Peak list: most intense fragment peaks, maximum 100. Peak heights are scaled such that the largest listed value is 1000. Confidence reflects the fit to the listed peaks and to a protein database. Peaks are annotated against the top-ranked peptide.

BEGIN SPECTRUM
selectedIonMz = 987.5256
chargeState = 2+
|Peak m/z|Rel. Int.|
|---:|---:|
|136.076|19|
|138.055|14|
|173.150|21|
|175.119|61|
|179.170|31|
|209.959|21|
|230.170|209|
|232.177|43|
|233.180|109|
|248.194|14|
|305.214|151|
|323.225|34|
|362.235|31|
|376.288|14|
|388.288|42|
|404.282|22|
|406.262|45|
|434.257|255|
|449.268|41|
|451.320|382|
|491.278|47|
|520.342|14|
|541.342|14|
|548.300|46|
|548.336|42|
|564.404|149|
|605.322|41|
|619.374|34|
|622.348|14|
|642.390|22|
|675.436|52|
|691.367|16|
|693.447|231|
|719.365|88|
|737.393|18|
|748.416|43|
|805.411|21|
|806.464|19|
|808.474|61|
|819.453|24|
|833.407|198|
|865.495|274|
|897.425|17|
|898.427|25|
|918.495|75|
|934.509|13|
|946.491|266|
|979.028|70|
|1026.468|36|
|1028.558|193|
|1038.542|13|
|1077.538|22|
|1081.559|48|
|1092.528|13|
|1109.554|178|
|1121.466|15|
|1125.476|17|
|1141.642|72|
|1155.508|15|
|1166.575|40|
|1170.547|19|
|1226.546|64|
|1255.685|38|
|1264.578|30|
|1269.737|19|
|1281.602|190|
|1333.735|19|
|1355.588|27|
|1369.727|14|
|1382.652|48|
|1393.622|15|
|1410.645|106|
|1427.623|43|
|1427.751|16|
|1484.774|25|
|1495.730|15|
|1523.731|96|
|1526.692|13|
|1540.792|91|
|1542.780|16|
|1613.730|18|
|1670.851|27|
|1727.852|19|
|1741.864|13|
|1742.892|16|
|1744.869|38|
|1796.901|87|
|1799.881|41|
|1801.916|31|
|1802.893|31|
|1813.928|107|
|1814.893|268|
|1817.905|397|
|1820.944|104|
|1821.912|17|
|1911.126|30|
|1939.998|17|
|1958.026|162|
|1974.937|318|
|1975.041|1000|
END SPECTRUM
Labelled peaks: y(1) +K[TMTpro] = 451.320, y(2) +L = 564.404, y(3) +E = 693.447, y(4) +D = 808.474, y(5) +G = 865.495, y(6) +Y = 1028.558, y(7) +L = 1141.642, y(8) +N = 1255.685, y(9) +N = 1369.727, y(12) +GGG = 1540.792, b(1) +[TMTpro]-E = 434.257, b(2) +G = 491.278, b(3) +G = 548.300, b(4) +G = 605.322, b(5) +N = 719.365, b(6) +N = 833.407, b(7) +L = 946.491, b(8) +Y = 1109.554, b(9) +G = 1166.575, b(10) +D = 1281.602, b(11) +E = 1410.645, b(12) +L = 1523.731, y(3)-H2O = 675.436, b(8)-NH3 = 1092.528, b(10)-NH3 = 1264.578, b(11)-NH3 = 1393.622, a(1) = 406.262, a(5) = 691.367, a(6) = 805.411, a(7) = 918.495, a(8) = 1081.559, a(11) = 1382.652, a(12) = 1495.730, imm. Y = 136.076, intact tag = 305.214
Putative peptide: [TMTpro]-EGGGNNLYGDELK[TMTpro], 0.99
Modifications: a TMTpro tag on the N-terminus and a TMTpro tag on K13 | Molecular formula: C73[13C]14H138N18[15N]4O29 | Theoretical neutral mass: 1973.0351 Da | Share of listed intensity explained: 46% | Cleavages seen: 12 of 12 | From protein: Glutathione synthetase (GSS, A0A9F5IWY5) | Residues: 368-380 | Taxon: Python bivittatus | Neutral mass: 1973.037 Da

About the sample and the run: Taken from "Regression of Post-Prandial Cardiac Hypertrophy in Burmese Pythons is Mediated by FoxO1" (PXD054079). Material from Python bivittatus was analysed. The digest was prepared with trypsin. The data come from Q Exactive HF-X. Fragment peaks have been charge-reduced to 1+ wherever their charge could be determined.